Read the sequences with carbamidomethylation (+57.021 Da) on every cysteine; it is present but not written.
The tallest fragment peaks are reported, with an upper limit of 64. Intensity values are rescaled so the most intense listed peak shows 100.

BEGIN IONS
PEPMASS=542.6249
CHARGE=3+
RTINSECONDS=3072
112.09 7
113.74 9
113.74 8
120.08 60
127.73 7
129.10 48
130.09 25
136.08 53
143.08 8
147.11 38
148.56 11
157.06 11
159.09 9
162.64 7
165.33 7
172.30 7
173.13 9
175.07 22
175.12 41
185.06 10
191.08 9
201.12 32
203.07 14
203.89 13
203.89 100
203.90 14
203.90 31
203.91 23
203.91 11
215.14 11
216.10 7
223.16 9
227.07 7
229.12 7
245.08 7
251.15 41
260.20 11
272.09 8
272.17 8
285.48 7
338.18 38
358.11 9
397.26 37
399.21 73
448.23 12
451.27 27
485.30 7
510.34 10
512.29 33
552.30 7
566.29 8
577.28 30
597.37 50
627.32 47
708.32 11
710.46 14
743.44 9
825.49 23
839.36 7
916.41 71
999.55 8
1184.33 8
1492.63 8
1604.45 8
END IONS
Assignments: 147.11 = y1, 260.20 = y2, 397.26 = y3, 510.34 = y4, 597.37 = y5, 710.46 = y6, 825.49 = y7, 999.55 = y9, 399.21 = b3, 512.29 = b4, 627.32 = b5, 916.41 = b8, 129.10 = y1-H2O, 130.09 = y1-NH3, 338.18 = int. SIH, 451.27 = int. ISIH, 112.09 = immonium R-NH3
Candidate: RQNLDSSDISIHLK 99%
Mods: none; Chemical formula: C68H116N22O24; Precursor neutral mass: 1624.853 Da

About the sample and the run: Proteins were digested with trypsin. Spectra from Q Exactive.